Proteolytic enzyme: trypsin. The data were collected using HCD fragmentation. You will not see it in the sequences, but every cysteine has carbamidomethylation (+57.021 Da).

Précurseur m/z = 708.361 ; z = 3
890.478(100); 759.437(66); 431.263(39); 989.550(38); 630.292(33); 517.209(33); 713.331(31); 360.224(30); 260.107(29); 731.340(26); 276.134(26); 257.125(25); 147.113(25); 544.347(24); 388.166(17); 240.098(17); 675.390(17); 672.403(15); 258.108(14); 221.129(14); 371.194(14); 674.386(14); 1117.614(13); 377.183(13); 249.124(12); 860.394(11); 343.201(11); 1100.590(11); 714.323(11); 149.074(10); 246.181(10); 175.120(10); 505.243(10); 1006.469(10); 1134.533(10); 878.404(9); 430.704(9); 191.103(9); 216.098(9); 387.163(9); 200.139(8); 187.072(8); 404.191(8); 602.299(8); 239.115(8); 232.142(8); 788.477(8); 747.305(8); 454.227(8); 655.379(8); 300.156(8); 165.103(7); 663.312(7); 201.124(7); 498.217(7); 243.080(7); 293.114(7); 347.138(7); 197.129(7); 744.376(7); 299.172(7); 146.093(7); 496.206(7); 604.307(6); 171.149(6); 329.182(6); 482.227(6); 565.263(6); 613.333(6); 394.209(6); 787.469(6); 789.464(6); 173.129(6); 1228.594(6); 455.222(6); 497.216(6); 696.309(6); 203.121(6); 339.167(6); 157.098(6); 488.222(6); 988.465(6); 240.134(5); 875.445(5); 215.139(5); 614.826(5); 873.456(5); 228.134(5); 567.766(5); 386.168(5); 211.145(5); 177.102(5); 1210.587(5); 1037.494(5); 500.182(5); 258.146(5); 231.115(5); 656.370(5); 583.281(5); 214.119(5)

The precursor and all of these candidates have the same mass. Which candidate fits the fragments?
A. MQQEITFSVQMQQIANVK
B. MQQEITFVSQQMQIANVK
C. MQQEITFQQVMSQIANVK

Which one? C, MQQEITFQQVMSQIANVK. Matched b and y fragment ions: 12 for A, 12 for B and 18 for C.

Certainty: 99%
Ion assignments:
147.11 y1
197.13 IT-H2O internal
200.14 QV-CO internal
203.12 VM-CO internal
214.12 NV internal
215.14 IT internal
216.10 SQ internal
221.13 TF-CO internal
228.13 QV internal
231.12 VM internal
240.10 QE-H2O internal
243.08 b2-NH3
246.18 y2
249.12 TF internal
257.13 QQ internal
258.11 QE internal
260.11 b2
276.13 FQ internal
299.17 IAN internal
329.18 SQI internal
343.20 y3-NH3
347.14 MSQ internal
360.22 y3
371.19 QEI internal
377.18 TFQ internal
386.17 QQE internal
388.17 b3
404.19 FQQ internal
431.26 y4
500.18 b4-NH3
505.24 TFQQ internal
517.21 b4
544.35 y5
602.30 a5
614.83 y11-NH3++
630.29 b5
655.38 y6-NH3
672.40 y6
713.33 b6-H2O
731.34 b6
759.44 y7
860.39 b7-H2O
873.46 y8-NH3
878.40 b7
890.48 y8
988.47 b8-H2O
989.55 y9
1006.47 b8
1100.59 y10-NH3
1117.61 y10
1134.53 b9